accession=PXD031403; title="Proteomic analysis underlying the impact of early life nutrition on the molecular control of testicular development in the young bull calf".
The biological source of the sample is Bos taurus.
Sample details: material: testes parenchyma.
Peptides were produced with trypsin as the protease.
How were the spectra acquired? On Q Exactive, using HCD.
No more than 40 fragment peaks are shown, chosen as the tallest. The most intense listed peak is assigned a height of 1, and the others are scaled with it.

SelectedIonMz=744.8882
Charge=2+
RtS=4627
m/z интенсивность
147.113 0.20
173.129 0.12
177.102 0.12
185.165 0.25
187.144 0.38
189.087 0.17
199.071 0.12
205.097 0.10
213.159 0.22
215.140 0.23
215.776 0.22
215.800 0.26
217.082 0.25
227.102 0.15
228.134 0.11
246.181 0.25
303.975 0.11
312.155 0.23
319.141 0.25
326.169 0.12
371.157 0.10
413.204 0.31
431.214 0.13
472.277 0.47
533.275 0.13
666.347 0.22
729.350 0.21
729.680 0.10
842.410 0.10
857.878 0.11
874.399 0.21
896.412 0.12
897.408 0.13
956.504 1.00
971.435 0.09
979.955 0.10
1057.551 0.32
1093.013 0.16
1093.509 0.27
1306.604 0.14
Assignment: GFNLTPLNQDELK
Estimated probability: 0.90
Elemental formula: C66H105N17O22
Calculated mass: 1487.7620 Da
Mass error: -0.1 ppm
Explained intensity: 26%
Source protein: p53 and DNA damage-regulated protein 1 (PDRG1, Q148L7)
Location: 113-125
Residues whose order the peaks leave open: G1-F2, P6-L12
Identified fragments:
y1 +K	147.113
y8	956.504
y9 +T	1057.551
b2 +GF	205.097
b3 +N	319.141
b5 +LT	533.275
a2	177.102